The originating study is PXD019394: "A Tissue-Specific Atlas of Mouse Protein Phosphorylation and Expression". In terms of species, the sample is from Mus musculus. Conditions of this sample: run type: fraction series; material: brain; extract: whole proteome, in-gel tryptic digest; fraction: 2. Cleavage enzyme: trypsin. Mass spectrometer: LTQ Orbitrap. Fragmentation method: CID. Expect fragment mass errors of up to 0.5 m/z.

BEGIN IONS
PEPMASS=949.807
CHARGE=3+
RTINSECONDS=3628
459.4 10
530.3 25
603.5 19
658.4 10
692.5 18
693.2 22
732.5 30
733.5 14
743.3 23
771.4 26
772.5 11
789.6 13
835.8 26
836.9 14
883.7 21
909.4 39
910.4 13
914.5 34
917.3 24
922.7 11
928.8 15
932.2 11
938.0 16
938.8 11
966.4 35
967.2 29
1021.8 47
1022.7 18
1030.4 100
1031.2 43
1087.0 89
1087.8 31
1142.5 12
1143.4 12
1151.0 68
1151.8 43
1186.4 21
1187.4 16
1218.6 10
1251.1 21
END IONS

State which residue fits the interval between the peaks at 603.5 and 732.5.
Measured gap 129.0 versus residue mass 129.0: a match to glutamate (E).

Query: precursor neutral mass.
2846.399 Da, the result of (m/z minus 1.00728) times 3.

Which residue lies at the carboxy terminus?
Arginine, symbol R.

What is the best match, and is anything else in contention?
EAM[+15.9949]EAQIQNFGQTPSQLLIEPHPPR
P(correct): 99%
Runners-up: none close

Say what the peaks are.
530.3	b_5-H2O+
603.5	y_5+
692.5	y_12++
732.5	y_6+
733.5	y_6+ iso1
743.3	y_13++
771.4	b_7-H2O+
772.5	b_7-H2O+ iso1
835.8	y_15++
909.4	y_16++
917.3	b_8+
966.4	y_17++
1030.4	y_18++
1087.0	y_19++
1151.0	y_20++
1186.4	y_21++
1218.6	b_11-NH3+
1251.1	y_22++

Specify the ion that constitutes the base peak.
m/z 1030.4 is identified as y_18++, representing the last 18 residues (QNFGQTPSQLLIEPHPPR), charge 2+.

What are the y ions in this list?
y5, y6, y12, y13, y15, y16, y17, y18, y19, y20, y21 and y22.